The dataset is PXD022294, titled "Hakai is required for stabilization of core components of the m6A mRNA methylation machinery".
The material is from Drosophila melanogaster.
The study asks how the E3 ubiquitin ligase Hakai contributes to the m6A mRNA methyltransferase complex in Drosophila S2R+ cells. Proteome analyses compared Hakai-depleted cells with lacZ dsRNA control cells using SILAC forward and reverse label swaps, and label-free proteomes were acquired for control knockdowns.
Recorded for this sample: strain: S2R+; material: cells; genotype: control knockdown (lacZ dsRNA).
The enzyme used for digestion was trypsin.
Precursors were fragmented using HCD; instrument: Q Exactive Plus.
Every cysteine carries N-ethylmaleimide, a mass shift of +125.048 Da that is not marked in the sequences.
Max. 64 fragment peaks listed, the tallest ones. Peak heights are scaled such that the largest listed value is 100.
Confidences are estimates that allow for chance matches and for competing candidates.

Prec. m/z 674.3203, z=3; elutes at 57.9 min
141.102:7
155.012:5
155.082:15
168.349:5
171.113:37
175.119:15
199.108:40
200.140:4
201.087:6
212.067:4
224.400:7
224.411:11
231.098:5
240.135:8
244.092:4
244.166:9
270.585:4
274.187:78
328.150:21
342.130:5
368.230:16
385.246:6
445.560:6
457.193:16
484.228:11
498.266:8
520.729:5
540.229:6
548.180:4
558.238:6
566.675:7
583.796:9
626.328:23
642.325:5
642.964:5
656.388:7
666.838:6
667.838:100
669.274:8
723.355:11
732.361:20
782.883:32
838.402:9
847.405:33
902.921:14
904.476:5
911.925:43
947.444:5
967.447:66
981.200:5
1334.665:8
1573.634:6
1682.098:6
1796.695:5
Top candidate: [+26.0157]-TAEETEPAAKPEDQPPER (confidence 0.75)
Neutral mass: 2019.939 Da
Annotated peaks:
* 667.838 = y12++
* 967.447 = y8
* 911.925 = y16++
* 199.108 = b2
* 171.113 = a2
* 847.405 = y15++
* 782.883 = y14++
* 626.328 = y5
* 328.150 = b3
* 732.361 = y13++
* 368.230 = int(PAAK)
* 457.193 = b4
* 175.119 = y1
* 902.921 = y16-H2O++
* 484.228 = y8++
* 838.402 = y15-H2O++
* 583.796 = y10++
* 240.135 = int(PAA)
* 498.266 = y4
* 669.274 = b6-H2O
* 1334.665 = y12
* 201.087 = int(AE)
* 558.238 = b5
* 540.229 = b5-H2O
* 231.098 = int(ET)
* 342.130 = int(PED)
* 947.444 = y17++
* 200.140 = int(AK)
* 244.092 = int(DQ)